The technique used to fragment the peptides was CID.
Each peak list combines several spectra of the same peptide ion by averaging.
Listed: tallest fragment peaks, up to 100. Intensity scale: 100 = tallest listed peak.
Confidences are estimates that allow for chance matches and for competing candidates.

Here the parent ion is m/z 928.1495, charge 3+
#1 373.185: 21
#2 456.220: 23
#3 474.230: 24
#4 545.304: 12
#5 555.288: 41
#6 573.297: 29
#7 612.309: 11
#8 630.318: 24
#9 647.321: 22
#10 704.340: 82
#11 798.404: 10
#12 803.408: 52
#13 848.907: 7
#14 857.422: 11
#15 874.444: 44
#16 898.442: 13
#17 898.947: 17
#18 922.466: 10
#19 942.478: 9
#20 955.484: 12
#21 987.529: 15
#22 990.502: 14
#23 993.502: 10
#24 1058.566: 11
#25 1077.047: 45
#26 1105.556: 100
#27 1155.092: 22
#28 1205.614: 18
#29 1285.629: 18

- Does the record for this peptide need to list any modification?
  Yes. On the peptide: carbamidomethylation on C3.

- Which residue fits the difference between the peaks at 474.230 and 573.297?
  The gap comes to 99.067. The residue that fits is valine (V), residue mass 99.068.

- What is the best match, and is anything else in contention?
  LVC(+57.02)TVGPATSRPDQLEALAVGGMNVAR
Confidence: 99%
Other contenders: none found

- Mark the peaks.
  y22++ = 1105.56 | y7+ = 704.34 | y8+ = 803.41 | y21++ = 1077.05 | y9+ = 874.44 | b5-H2O+ = 555.29 | b5+ = 573.30 | b6+ = 630.32 | b4+ = 474.23 | b4-H2O+ = 456.22 | y23++ = 1155.09 | y6+ = 647.32 | b3+ = 373.19 | y24++ = 1205.61 | y25++ = 1285.63 | b17++ isotope = 898.95 | y10+ = 987.53 | b19++ = 990.50 | b17++ = 898.44 | a5+ = 545.30 | y11+ = 1058.57 | y9-NH3+ = 857.42 | b6-H2O+ = 612.31 | parent-NH3+++ = 922.47 | b8+ = 798.40 | y18++ = 942.48

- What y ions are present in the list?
  y6, y7, y8, y9, y10, y11, y18, y21, y22, y23, y24 and y25.

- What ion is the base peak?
  What appears at m/z 1105.556 is y22++, namely the last 22 residues (GPATSRPDQLEALAVGGMNVAR), charge 2+.

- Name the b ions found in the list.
  b3, b4, b5, b6, b8, b17 and b19.

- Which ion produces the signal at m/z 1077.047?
  At m/z 1077.047 the ion is y21++, which denotes the last 21 residues (PATSRPDQLEALAVGGMNVAR), charge 2+.